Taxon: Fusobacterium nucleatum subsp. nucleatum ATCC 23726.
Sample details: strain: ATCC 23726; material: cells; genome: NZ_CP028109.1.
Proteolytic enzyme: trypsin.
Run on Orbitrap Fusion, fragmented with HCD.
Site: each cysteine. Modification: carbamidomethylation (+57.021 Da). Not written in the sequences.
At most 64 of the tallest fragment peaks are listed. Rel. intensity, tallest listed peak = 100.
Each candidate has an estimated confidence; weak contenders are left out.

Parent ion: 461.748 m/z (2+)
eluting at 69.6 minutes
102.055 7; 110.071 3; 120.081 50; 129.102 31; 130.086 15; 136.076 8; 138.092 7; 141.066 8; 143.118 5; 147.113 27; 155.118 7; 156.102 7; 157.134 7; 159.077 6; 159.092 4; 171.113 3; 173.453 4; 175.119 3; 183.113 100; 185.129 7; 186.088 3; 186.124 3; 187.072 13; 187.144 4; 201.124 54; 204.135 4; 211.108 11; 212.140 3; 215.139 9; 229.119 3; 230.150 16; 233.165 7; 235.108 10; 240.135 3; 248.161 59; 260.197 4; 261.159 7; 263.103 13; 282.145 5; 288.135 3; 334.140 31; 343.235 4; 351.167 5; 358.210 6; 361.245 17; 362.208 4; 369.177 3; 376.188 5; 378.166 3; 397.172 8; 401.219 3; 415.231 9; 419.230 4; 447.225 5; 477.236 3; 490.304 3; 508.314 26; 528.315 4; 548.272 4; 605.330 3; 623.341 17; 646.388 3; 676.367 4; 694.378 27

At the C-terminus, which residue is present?
Lysine, symbol K.

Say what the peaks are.
102.055 (a1+) | 120.081 (imm(F)) | 129.102 (y1-H2O+) | 130.086 (y1-NH3+) | 143.118 (int(VA-CO)) | 147.113 (y1+) | 159.077 (int(AD-CO)) | 171.113 (int(VA)) | 187.072 (int(AD)) | 187.144 (int(LT-CO)) | 201.124 (a2+) | 211.108 (b2-H2O+) | 215.139 (int(LT)) | 229.119 (b2+) | 230.150 (y2-H2O+) | 233.165 (int(FL-CO)) | 235.108 (int(DF-CO)) | 248.161 (y2+) | 261.159 (int(FL)) | 263.103 (int(DF)) | 282.145 (b3-H2O+) | 334.140 (int(ADF)) | 343.235 (y3-H2O+) | 361.245 (y3+) | 362.208 (int(FLT)) | 376.188 (int(DFL)) | 397.172 (b4-H2O+) | 447.225 (int(ADFL)) | 477.236 (int(DFLT)) | 490.304 (y4-H2O+) | 508.314 (y4+) | 605.330 (y5-H2O+) | 623.341 (y5+) | 676.367 (y6-H2O+) | 694.378 (y6+)

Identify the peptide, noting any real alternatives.
EVADFLTK, probability 99%

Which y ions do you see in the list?
y1, y2, y3, y4, y5 and y6.